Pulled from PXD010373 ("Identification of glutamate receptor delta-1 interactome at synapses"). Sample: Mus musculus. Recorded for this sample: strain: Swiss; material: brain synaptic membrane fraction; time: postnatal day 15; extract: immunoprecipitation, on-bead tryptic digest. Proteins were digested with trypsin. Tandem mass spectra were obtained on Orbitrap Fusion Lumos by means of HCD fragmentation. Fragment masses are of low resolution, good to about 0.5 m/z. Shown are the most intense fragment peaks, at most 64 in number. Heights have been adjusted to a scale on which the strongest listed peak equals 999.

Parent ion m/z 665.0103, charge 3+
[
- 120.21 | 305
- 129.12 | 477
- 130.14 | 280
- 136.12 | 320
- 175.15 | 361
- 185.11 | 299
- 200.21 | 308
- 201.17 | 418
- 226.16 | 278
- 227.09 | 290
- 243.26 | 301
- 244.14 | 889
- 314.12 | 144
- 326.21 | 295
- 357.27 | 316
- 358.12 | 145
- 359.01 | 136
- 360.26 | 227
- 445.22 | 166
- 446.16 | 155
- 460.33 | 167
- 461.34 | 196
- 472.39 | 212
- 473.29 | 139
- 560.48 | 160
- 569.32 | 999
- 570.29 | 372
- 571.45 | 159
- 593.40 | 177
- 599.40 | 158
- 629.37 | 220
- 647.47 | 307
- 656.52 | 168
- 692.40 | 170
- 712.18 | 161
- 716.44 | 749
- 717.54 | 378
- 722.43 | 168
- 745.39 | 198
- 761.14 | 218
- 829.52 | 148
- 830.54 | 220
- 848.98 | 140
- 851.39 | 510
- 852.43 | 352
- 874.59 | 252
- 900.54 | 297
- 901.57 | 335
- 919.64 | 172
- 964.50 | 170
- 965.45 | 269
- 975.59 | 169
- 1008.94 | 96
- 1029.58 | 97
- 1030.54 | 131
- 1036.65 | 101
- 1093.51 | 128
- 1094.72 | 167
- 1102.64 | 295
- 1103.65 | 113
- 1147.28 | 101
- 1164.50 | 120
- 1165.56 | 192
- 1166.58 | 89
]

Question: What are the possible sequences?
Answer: DSKYVEELEALFPDLPK, 0.99

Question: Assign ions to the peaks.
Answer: y5 at 569.32, y2 at 244.14, y6 at 716.44, b7 at 851.39, y1-H2O at 129.12, y6 M+1 at 717.54, y5 M+1 at 570.29, a2 at 175.15, b7 M+1 at 852.43, imm Y at 136.12, y3 at 357.27, imm F at 120.21, b2-H2O at 185.11, y8 at 900.54, y2-H2O at 226.16, y4 at 472.39, b5 at 593.40, b8 at 964.50, b6 at 722.43, y7 at 829.52, b3-NH3 at 314.12, b9 at 1093.51, b10 at 1164.50, y9 at 1029.58